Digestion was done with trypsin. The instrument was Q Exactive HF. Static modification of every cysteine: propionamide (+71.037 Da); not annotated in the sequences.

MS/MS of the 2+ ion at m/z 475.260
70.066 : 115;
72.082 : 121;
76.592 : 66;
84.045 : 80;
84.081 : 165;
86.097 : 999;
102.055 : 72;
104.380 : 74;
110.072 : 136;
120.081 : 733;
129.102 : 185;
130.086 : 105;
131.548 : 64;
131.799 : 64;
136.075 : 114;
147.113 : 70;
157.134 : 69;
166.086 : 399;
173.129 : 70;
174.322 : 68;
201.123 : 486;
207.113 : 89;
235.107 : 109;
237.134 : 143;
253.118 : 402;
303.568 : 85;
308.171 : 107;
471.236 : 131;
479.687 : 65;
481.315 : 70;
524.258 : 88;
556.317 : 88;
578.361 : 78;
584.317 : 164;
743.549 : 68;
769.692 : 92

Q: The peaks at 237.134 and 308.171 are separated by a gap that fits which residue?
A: With a residue mass of 71.037, alanine (A) matches the gap of 71.037.

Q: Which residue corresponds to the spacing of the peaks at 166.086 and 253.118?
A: The interval measures 87.032 and matches serine (S), residue mass 87.032.

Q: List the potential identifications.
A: VHAYIISF
Probability: 99%
Next best: nothing close

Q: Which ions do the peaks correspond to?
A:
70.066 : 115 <unknown>;
72.082 : 121 <V immonium>;
76.592 : 66 <unknown>;
84.045 : 80 <unknown>;
84.081 : 165 <unknown>;
86.097 : 999 <L/I immonium>;
102.055 : 72 <unknown>;
104.380 : 74 <unknown>;
110.072 : 136 <H immonium>;
120.081 : 733 <F immonium>;
129.102 : 185 <unknown>;
130.086 : 105 <unknown>;
131.548 : 64 <unknown>;
131.799 : 64 <unknown>;
136.075 : 114 <Y immonium>;
147.113 : 70 <unknown>;
157.134 : 69 <unknown>;
166.086 : 399 <y1>;
173.129 : 70 <internal-IS-CO>;
174.322 : 68 <unknown>;
201.123 : 486 <internal-IS>;
207.113 : 89 <unknown>;
235.107 : 109 <y2-H2O>;
237.134 : 143 <b2>;
253.118 : 402 <y2>;
303.568 : 85 <unknown>;
308.171 : 107 <b3>;
471.236 : 131 <b4>;
479.687 : 65 <unknown>;
481.315 : 70 <unknown>;
524.258 : 88 <unknown>;
556.317 : 88 <unknown>;
578.361 : 78 <unknown>;
584.317 : 164 <b5>;
743.549 : 68 <unknown>;
769.692 : 92 <unknown>

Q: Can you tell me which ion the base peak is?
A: The peak at m/z 86.097 comes from L/I immonium, that is, the immonium ion of leucine or isoleucine.

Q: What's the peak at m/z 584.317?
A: m/z 584.317: b5, the first 5 residues (VHAYI), charge 1+.

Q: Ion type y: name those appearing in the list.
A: y1 and y2.

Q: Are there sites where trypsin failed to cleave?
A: No.